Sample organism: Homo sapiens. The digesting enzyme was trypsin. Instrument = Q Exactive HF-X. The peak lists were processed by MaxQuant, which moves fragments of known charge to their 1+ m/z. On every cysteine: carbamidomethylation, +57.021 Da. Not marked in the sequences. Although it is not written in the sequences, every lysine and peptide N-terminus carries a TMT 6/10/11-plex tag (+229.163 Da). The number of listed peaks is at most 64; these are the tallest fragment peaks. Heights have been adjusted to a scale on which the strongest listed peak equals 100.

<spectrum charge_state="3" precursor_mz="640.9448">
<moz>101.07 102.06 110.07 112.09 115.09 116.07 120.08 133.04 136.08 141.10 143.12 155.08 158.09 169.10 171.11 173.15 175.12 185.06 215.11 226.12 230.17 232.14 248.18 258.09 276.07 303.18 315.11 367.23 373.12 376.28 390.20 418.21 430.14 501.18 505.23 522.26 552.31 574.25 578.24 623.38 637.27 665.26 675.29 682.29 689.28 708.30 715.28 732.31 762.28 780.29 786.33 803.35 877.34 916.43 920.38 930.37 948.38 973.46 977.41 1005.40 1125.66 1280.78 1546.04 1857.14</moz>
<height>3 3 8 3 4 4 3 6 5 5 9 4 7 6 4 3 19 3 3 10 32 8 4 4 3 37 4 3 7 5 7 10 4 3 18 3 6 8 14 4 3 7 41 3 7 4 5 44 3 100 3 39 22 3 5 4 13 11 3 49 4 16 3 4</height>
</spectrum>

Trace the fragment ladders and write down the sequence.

Converting the precursor at m/z 640.9448 (3+) to neutral mass gives 1919.813 Da.

y series read C-terminus first; origin at water plus a proton (19.018):
y1 175.12: +156.10 = R
y2 232.14: +57.02 = G
y3 303.18: +71.04 = A
y4 418.21: +115.03 = D
y5 578.24: +160.03 = C(+57.02)
y6 675.29: +97.05 = P
y7 732.31: +57.02 = G
y8 803.35: +71.04 = A
y9 916.43: +113.08 = L/I
y10 973.46: +57.03 = G
Whole peptide (MH+) minus the last y ion: 947.36 = residues left unassigned

The b series goes from the N-terminus, and its starting value is a proton (1.007):
b1 390.20: +389.19 = C(+57.02) with the terminal +229.16
b2 505.23: +115.03 = D
b3 665.26: +160.03 = C(+57.02)
b4 780.29: +115.03 = D
b5 877.34: +97.05 = P
b6 948.38: +71.04 = A
b7 1005.40: +57.02 = G

Match = CDCDPAGIAGPCDAGR, mass (calc.) = 1919.813 Da. The steps do not tell L from I, so the letters chosen there are not shown by the ladders.

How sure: confident, 99%
Peak labels:
  112.09 imm R-NH3
  133.04 imm C(cam)
  141.10 internal-PA-CO
  143.12 internal-GI-CO
  155.08 internal-GP
  158.09 y1-NH3
  169.10 internal-PA
  171.11 internal-GI
  175.12 y1
  215.11 y2-NH3
  226.12 internal-PAG
  230.17 cleaved tag
  232.14 y2
  258.09 internal-PC
  276.07 internal-DC
  303.18 y3
  315.11 internal-GPC
  373.12 internal-CDP
  390.20 b1
  418.21 y4
  430.14 internal-GPCD
  501.18 internal-PCDAG
  505.23 b2
  578.24 y5
  637.27 a3
  665.26 b3
  675.29 y6
  715.28 y7-NH3
  732.31 y7
  762.28 b4-H2O
  780.29 b4
  803.35 y8
  877.34 b5
  916.43 y9
  920.38 a6
  930.37 b6-H2O
  948.38 b6
  973.46 y10
  977.41 a7
  1005.40 b7